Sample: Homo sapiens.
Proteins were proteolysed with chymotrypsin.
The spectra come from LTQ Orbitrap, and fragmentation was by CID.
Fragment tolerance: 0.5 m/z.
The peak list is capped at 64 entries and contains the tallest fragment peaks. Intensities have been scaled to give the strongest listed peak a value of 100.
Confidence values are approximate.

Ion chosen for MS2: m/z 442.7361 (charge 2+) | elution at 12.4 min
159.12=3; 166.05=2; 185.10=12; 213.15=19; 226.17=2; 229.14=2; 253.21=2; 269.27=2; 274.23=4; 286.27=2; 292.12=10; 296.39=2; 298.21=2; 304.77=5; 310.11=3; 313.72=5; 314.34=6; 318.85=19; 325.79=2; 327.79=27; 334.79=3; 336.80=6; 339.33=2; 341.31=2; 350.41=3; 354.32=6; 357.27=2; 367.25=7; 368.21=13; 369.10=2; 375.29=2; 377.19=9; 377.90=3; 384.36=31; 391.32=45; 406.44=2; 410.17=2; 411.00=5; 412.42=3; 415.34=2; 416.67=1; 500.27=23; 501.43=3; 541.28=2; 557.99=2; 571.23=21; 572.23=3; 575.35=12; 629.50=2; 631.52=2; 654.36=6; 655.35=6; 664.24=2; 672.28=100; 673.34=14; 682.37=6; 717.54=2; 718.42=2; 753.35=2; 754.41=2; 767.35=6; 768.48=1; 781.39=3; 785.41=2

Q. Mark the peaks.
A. y2 +C(+57.02)L 292.12, y4 +AH 500.27, y5 +A 571.23, y6 +T 672.28, y6²⁺ 336.80, b2 +VL 213.15, b3 +T 314.34, b7 753.35, b7²⁺ 377.19, y6-H2O 654.36, y6-H2O²⁺ 327.79, y7-H2O 767.35, y7-H2O²⁺ 384.36, b4-H2O 367.25, b6-H2O 575.35, a2 185.10, b4-NH3 or b7-H2O²⁺ 368.21, y4 isotope 501.43, y5 isotope 572.23, y6 isotope 673.34, y7-H2O isotope 768.48

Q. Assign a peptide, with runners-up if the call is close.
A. VLTAAHC(+57.02)L (firm, 99%)

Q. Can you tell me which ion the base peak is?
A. The peak at m/z 672.28 belongs to y6, i.e. the last 6 residues (TAAHCL), charge 1+.

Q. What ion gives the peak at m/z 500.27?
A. The peak at m/z 500.27 belongs to y4, i.e. the last 4 residues (AHCL), charge 1+.

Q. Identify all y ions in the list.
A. y2, y4, y5 and y6.